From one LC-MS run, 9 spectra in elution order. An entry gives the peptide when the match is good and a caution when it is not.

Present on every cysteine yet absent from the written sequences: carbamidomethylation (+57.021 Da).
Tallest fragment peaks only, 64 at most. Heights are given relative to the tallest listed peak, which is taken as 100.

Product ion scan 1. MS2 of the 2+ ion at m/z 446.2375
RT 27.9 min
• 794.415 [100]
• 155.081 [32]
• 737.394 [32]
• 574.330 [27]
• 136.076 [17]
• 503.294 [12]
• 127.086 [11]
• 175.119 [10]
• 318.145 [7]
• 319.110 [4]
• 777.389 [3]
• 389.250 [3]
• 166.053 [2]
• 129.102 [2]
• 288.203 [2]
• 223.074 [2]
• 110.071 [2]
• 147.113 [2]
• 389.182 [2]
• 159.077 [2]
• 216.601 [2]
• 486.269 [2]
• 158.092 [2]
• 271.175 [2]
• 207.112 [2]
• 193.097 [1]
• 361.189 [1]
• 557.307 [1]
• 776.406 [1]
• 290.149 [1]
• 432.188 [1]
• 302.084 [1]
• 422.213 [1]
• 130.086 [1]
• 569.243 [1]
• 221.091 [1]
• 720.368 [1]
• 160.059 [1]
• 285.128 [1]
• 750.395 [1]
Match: PGYANTLR
How sure: almost certain
Monoisotopic mass: 890.4610 Da
Mass error: -0.6 ppm
Intensity explained: 90%
Bonds covered: 7 of 7
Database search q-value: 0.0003
Peaks accounted for:
794.415 → y7
155.081 → b2
737.394 → y6
574.330 → y5
136.076 → imm(Y)
503.294 → y4
127.086 → a2
175.119 → y1
318.145 → b3
777.389 → y7-NH3
389.250 → y3
288.203 → y2
389.182 → b4
486.269 → y4-NH3
158.092 → y1-NH3
271.175 → y2-NH3
193.097 → internal GY-CO
361.189 → a4
557.307 → y5-NH3
776.406 → y7-H2O
290.149 → a3
221.091 → internal GY
720.368 → y6-NH3

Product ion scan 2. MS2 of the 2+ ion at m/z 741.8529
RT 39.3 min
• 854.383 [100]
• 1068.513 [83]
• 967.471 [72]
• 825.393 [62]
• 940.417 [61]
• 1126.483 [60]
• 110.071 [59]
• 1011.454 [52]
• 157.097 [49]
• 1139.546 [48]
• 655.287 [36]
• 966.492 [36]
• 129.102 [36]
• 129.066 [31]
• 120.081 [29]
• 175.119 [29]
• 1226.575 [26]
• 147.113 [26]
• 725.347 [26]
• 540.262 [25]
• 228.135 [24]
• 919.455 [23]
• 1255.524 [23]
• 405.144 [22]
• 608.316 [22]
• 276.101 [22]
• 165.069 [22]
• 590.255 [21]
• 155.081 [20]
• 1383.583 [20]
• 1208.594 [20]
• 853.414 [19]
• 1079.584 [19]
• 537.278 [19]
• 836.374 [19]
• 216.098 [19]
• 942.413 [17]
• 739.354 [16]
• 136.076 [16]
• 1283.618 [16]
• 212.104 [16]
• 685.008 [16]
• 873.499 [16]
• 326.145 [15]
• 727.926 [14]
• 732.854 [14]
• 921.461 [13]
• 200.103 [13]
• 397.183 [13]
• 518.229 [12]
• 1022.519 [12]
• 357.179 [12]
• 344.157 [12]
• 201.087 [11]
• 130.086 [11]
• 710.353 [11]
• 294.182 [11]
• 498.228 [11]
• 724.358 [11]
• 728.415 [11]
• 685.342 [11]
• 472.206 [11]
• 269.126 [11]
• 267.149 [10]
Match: AGAGSATLS(fo)MAYAGAR
How sure: highly likely
Monoisotopic mass: 1481.6933 Da
Mass error: -1.4 ppm
Intensity explained: 36%
Bonds covered: 11 of 15
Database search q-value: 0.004
Peaks accounted for:
854.383 → y8
1068.513 → y10
967.471 → y9
1139.546 → y11
129.066 → b2
175.119 → y1
1226.575 → y12
608.316 → y6
537.278 → y5
836.374 → y8-H2O
216.098 → internal AGS
739.354 → y7
136.076 → imm(Y)
1283.618 → y13
326.145 → b5-H2O
732.854 → prec-H2O^2
200.103 → b3
397.183 → b6-H2O
344.157 → b5
498.228 → b7-H2O

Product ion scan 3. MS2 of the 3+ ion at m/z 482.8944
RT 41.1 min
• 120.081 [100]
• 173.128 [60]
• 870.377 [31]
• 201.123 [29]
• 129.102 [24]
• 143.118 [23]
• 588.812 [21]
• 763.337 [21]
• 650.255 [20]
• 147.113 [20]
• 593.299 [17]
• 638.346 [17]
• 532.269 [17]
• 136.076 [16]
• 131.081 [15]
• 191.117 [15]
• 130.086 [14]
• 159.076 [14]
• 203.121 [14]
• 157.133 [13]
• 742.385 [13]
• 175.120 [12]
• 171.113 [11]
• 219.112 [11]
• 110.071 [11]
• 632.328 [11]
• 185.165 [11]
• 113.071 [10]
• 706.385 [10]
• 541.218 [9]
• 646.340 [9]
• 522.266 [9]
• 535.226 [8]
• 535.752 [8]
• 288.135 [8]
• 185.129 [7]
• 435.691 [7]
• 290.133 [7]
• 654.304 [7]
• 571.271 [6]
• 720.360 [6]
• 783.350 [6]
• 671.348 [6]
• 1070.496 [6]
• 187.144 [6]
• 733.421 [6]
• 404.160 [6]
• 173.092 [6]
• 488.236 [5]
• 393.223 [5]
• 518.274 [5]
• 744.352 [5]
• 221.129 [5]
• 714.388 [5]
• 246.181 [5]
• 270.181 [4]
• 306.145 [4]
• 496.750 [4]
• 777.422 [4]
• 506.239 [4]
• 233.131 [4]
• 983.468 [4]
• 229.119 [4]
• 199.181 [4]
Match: GTFASLSELHCD(-h2o)K
How sure: highly likely
Monoisotopic mass: 1445.6609 Da
Mass error: +0.3 ppm
Intensity explained: 38%
Bonds covered: 10 of 12
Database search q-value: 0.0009
Peaks accounted for:
120.081 → imm(F)
870.377 → y7
129.102 → y1-H2O
147.113 → y1
131.081 → a2
130.086 → y1-NH3
159.076 → b2
110.071 → imm(H)
541.218 → y4
522.266 → b10^2
535.752 → y9^2
288.135 → b3-H2O
435.691 → y7^2
654.304 → y5
571.271 → y10^2
783.350 → y6
1070.496 → y9
404.160 → y3
306.145 → b3
983.468 → y8

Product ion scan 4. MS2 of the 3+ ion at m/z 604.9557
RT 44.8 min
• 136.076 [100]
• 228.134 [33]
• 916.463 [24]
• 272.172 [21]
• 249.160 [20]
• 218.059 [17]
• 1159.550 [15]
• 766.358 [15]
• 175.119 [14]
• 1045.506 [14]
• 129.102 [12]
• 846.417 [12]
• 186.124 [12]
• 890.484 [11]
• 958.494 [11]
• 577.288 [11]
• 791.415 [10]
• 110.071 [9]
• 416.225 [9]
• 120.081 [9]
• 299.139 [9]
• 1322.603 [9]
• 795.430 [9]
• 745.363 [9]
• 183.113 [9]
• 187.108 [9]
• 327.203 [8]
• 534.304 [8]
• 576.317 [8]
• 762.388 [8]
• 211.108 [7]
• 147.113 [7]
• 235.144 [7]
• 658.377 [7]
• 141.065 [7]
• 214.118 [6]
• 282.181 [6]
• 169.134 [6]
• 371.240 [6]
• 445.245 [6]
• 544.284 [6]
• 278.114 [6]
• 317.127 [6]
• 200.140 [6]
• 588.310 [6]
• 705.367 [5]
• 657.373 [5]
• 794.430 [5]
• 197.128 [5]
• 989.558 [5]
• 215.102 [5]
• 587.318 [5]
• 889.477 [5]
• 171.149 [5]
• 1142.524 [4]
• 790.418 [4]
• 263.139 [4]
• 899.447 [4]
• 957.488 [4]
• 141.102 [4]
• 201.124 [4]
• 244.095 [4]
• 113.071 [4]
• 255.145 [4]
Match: unassigned

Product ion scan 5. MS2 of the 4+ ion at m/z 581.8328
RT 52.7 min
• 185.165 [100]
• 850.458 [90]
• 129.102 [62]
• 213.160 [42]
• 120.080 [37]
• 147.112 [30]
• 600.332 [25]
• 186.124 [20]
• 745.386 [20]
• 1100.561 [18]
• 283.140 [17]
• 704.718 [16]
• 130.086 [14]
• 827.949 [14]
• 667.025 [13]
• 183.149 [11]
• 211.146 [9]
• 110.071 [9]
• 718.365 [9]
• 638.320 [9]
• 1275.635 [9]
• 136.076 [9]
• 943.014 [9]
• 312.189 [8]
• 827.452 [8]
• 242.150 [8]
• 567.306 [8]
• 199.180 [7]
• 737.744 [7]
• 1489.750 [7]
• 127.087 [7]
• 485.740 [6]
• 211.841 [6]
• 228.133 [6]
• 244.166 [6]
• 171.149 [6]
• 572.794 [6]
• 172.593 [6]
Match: LVINGKPITIFQERDPT(fo)NIK
How sure: less likely
Peaks accounted for:
185.165 → a2
850.458 → y14^2
129.102 → y1-H2O
213.160 → b2
120.080 → imm(F)
147.112 → y1
600.332 → y5
186.124 → internal GK
745.386 → y12^2
704.718 → y18^3
130.086 → y1-NH3
667.025 → y17^3
183.149 → internal PI-CO
211.146 → internal PI
638.320 → y10^2
1275.635 → y10
943.014 → y16^2
567.306 → y14^3
737.744 → y19^3
1489.750 → y12
228.133 → internal IN

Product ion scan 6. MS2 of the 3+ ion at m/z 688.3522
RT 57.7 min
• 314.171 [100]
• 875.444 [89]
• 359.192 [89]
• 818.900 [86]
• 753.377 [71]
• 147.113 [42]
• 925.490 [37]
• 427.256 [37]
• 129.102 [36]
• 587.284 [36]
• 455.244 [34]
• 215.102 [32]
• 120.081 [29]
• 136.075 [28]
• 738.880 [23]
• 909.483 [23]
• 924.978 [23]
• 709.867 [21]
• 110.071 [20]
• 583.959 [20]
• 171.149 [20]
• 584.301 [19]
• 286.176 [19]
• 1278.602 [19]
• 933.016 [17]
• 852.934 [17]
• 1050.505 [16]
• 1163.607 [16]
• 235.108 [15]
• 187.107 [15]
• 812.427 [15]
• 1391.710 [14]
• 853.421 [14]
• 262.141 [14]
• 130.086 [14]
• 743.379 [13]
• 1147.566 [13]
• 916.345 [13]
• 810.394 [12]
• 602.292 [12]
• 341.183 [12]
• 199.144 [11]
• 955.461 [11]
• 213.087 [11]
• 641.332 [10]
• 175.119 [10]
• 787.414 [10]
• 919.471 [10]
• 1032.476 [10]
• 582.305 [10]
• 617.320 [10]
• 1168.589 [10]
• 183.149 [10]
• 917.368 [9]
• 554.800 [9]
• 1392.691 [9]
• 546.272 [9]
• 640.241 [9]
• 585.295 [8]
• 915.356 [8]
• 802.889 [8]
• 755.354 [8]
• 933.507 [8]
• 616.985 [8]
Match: S(fo)VVLMSHLGRPDGVPMPDK
How sure: more likely than not
Runners-up: (fo)-SVVLMSHLGRPDGVPMPDK - less likely
Peaks accounted for, assuming the first:
314.171 → b3
875.444 → y16^2
359.192 → y3
818.900 → y15^2
753.377 → y14^2
147.113 → y1
427.256 → b4
129.102 → y1-H2O
587.284 → y5
215.102 → b2
738.880 → b14^2
924.978 → y17^2
709.867 → y13^2
110.071 → imm(H)
171.149 → internal VV-CO
286.176 → a3
852.934 → b16^2
187.107 → a2
262.141 → y2
130.086 → y1-NH3
743.379 → y7
810.394 → y15-NH3^2
341.183 → y3-H2O
199.144 → internal VV
955.461 → y9
213.087 → internal PD
641.332 → y12^2
787.414 → b15^2
617.320 → y17^3 iso1
1168.589 → y11
554.800 → b10^2
616.985 → y17^3

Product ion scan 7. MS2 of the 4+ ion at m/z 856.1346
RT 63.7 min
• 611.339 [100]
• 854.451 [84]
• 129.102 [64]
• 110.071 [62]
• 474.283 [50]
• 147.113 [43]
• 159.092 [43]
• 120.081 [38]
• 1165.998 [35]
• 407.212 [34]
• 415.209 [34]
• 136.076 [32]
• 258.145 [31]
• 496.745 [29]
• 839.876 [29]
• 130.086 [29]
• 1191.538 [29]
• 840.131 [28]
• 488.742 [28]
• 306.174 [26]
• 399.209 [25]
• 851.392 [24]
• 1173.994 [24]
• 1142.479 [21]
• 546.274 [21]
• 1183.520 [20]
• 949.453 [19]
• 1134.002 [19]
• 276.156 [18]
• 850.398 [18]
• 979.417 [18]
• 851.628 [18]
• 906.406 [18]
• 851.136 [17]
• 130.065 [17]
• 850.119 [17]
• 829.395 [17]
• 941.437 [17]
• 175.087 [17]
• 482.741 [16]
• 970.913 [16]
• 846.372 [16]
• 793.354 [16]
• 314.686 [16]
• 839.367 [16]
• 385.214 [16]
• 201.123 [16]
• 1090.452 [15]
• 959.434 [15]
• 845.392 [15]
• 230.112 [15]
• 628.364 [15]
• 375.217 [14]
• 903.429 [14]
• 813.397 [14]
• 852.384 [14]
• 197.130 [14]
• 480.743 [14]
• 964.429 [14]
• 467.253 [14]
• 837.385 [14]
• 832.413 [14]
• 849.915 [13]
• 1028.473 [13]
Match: RAFVHW(diox)YVGEGM(ox)EEGEFSEAREDMAALEK
How sure: less likely
Runners-up: RAFVHW(diox)YVGEGMEEGEFSEAREDM(ox)AALEK - less likely
Peaks accounted for, assuming the first:
611.339 → b5
129.102 → y1-H2O
110.071 → imm(H)
474.283 → b4
147.113 → y1
159.092 → imm(W)
120.081 → imm(F)
1165.998 → y21^2
415.209 → b6^2
136.076 → imm(Y)
258.145 → y2-H2O
496.745 → b7^2
130.086 → y1-NH3
840.131 → prec-CH4SO^4
306.174 → b5^2
546.274 → b8^2
276.156 → y2
851.628 → prec-H2O^4
906.406 → y16^2
829.395 → b6
970.913 → y17^2
839.367 → b21^3
375.217 → b3

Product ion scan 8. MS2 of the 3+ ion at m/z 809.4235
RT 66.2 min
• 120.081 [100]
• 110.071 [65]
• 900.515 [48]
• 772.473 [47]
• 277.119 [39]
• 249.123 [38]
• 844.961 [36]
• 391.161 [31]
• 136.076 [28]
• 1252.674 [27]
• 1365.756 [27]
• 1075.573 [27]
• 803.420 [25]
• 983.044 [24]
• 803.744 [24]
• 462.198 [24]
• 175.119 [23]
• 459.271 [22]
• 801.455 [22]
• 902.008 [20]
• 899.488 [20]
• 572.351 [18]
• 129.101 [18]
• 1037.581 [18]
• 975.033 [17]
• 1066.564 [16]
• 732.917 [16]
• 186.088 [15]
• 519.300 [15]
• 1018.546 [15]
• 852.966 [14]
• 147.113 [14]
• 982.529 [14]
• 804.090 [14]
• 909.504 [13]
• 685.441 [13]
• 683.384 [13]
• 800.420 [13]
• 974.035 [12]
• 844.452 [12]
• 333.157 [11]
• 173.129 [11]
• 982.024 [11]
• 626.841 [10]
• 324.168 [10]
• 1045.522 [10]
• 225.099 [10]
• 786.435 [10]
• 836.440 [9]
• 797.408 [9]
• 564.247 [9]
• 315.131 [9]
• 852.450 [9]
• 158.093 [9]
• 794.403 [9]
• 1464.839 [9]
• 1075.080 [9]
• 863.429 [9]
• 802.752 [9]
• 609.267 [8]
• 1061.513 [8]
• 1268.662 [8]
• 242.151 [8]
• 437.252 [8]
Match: FENAFLSH(ox)VISQHQSLLGNIR
How sure: about even
Peaks accounted for:
120.081 → imm(F)
110.071 → imm(H)
900.515 → y8
772.473 → y7
277.119 → b2
249.123 → a2
391.161 → b3
1252.674 → y11
1365.756 → y12
1075.573 → y19^2
803.420 → prec-H2O^3
983.044 → y17^2
803.744 → prec-NH3^3
462.198 → b4
175.119 → y1
459.271 → y4
572.351 → y5
1037.581 → y9
1066.564 → y19-H2O^2
732.917 → y13^2
186.088 → internal NA
519.300 → y9^2
1018.546 → y18^2
852.966 → y15^2
909.504 → y16^2
685.441 → y6
683.384 → y12^2
974.035 → y17-H2O^2
844.452 → y15-NH3^2
333.157 → internal NAF
626.841 → y11^2
315.131 → internal ENA
158.093 → y1-NH3
1464.839 → y13
609.267 → b5
1061.513 → b9

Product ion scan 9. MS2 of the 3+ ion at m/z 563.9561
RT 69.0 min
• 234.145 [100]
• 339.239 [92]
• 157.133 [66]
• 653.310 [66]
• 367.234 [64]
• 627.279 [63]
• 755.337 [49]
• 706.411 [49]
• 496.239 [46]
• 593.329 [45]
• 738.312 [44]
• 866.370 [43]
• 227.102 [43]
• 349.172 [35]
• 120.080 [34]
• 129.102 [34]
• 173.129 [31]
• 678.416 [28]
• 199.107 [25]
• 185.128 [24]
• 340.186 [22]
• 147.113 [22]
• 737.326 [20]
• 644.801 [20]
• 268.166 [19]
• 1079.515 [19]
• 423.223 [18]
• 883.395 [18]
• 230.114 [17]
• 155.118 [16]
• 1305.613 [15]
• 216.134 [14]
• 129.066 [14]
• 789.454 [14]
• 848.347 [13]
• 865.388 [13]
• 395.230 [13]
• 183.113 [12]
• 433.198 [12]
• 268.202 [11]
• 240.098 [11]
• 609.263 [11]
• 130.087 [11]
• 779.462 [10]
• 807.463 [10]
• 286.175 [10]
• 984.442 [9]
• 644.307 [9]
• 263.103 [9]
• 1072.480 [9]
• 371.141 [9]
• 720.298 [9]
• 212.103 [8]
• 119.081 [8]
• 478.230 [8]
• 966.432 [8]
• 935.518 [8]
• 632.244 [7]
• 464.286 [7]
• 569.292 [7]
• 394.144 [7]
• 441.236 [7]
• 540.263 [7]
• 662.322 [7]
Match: none found

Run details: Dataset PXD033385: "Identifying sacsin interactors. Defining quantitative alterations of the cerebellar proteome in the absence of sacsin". Organisms in this study: Homo sapiens and Mus musculus. For digestion, trypsin was used. Precursor fragmentation: HCD.